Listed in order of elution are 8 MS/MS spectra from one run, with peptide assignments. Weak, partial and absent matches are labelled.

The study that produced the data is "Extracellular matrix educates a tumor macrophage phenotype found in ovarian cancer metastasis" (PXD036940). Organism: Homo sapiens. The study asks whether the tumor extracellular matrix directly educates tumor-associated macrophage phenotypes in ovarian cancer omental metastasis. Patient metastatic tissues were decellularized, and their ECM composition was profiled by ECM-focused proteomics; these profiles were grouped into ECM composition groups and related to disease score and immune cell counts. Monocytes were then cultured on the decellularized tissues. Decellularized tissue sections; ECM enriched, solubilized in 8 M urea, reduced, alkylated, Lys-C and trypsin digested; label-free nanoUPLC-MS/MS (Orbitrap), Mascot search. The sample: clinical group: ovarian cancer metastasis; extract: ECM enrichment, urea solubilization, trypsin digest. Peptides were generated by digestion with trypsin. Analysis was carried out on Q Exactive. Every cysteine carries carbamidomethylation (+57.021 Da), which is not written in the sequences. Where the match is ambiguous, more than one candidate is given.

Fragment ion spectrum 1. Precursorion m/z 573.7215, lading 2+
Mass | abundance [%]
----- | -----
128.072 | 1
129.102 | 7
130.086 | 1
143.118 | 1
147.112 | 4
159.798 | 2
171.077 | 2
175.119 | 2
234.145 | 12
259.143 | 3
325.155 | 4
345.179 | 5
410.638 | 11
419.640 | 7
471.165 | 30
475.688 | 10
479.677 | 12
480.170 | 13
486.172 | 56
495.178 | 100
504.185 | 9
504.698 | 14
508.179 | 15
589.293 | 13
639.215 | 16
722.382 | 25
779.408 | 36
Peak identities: no ion series assigned
Peptide call: no peptide assigned

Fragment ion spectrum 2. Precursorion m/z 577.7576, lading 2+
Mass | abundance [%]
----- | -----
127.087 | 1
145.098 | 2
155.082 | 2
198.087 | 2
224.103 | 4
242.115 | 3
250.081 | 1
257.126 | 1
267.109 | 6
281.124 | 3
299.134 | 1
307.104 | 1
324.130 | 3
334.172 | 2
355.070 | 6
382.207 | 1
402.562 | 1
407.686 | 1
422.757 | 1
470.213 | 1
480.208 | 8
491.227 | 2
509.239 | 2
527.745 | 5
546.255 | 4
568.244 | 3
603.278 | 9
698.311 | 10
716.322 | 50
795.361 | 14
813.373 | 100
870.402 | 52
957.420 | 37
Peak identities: no ion series assigned
Peptide call: no reliable match

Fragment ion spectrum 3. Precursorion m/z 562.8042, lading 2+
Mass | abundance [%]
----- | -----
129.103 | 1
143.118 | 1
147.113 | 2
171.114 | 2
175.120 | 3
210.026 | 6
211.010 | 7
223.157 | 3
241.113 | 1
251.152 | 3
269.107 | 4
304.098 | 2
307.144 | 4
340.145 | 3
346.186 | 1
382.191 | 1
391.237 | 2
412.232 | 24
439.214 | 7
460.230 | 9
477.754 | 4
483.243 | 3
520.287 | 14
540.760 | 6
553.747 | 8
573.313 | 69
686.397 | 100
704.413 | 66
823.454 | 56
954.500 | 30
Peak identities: {"175.12": "y1 +R", "346.19": "y3 +NG", "460.23": "y4 +N", "573.31": "y5 +L", "686.40": "y6 +I", "823.45": "y7 +H", "412.23": "y7(2+)", "954.50": "y8 +M", "477.75": "y8(2+)", "171.11": "b2 +VA", "439.21": "b4 +MH", "143.12": "a2", "223.16": "internal-HI-CO", "241.11": "internal-MH-CO", "251.15": "internal-HI", "269.11": "internal-MH", "340.15": "internal-AMH", "382.19": "internal-MHI"}
Peptide call: VAMHILNNGR
Confidence: 99%
Runners-up: none

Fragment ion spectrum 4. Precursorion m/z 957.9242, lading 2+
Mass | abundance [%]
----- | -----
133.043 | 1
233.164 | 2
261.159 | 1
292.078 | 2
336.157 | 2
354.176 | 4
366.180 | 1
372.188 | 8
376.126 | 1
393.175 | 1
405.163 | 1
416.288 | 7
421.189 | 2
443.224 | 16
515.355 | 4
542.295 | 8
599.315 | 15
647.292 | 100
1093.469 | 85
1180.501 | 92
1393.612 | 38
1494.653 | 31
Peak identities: {"647.29": "y5", "1093.47": "y9", "1180.50": "y10 +S", "1393.61": "y13 +GGV", "1494.65": "y14 +T", "261.16": "b2 +FL", "421.19": "b3 +C", "233.16": "a2", "376.13": "internal-NTC", "133.04": "imm. C(cam)"}
Peptide call: FLCTGGVSPYADPNTCR
Confidence: 90%
Runners-up: none

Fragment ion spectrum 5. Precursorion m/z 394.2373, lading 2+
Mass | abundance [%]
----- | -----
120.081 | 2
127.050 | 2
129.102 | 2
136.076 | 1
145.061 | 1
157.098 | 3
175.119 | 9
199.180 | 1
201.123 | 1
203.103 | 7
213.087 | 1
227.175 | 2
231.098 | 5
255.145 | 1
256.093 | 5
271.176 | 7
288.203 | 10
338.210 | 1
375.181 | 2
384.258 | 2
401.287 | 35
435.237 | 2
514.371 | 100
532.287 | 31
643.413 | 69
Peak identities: {"175.12": "y1 +R", "288.20": "y2 +L", "401.29": "y3 +L", "514.37": "y4 +L", "643.41": "y5 +E", "145.06": "b2 +SG", "271.18": "y2-NH3", "384.26": "y3-NH3", "127.05": "b2-H2O", "256.09": "b3-H2O", "199.18": "internal-LL-CO", "227.18": "internal-LL"}
Peptide call: SGELLLR
Confidence: 98%
Runners-up: none

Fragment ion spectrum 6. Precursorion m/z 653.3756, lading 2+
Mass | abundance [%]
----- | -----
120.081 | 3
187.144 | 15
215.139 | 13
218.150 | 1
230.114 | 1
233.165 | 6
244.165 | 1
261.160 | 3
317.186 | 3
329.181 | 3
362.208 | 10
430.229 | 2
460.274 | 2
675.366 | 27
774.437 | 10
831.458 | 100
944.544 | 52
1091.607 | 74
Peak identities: {"261.16": "y2 +NK", "362.21": "y3 +T", "1091.61": "y9", "215.14": "b2 +LT", "831.46": "b7", "944.54": "b8 +I", "187.14": "a2", "329.18": "internal-ITN", "120.08": "imm. F"}
Peptide call: LTVELFQITNK
Confidence: 70%
Runners-up: none

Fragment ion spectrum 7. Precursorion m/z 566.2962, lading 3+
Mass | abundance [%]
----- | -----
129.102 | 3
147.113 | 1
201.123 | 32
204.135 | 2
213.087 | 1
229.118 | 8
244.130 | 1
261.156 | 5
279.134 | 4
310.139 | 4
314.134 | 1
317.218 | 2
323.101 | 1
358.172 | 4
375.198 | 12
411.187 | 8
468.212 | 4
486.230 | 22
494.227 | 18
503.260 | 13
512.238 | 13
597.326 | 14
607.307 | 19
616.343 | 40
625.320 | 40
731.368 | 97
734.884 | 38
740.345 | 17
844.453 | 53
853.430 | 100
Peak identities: {"147.11": "y1 +K", "261.16": "y2 +N", "375.20": "y3 +N", "503.26": "y4 +Q", "616.34": "y5 +L", "731.37": "y6 +D", "844.45": "y7 +L", "734.88": "y13(2+)", "229.12": "b2 +DL", "740.35": "b7", "853.43": "b8 +L", "129.10": "y1-H2O", "244.13": "y2-NH3", "358.17": "y3-NH3", "486.23": "y4-NH3", "201.12": "a2", "213.09": "internal-PD", "310.14": "internal-PPD", "314.13": "internal-PDT", "411.19": "internal-PPDT", "512.24": "internal-PPDTT", "625.32": "internal-PPDTTL"}
Peptide call: DLPPDTTLLDLQNNK
Confidence: 99%
Runners-up: none

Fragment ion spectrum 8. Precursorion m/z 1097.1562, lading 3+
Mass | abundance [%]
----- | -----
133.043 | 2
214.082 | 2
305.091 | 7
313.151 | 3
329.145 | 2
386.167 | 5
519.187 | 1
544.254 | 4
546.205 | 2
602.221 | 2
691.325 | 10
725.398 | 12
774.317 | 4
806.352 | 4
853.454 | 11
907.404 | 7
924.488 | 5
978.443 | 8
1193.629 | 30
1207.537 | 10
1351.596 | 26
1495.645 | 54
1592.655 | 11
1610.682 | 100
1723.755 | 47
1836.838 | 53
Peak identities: {"544.25": "y4", "691.33": "y5 +F", "806.35": "y6 +D", "907.40": "y7 +T", "978.44": "y8 +A", "1207.54": "y10 +TQ", "1351.60": "y12 +GS", "1495.65": "y14 +GS", "1610.68": "y15 +D", "1723.76": "y16 +I", "1836.84": "y17 +L", "305.09": "b3 +SGC", "519.19": "b5 +VD", "1592.66": "y15-H2O", "602.22": "b6-H2O", "133.04": "imm. C(cam)"}
Peptide call: SGCVDTEEADIYLLIDGSGSTQATDFHEMK
Confidence: 90%
Runners-up: none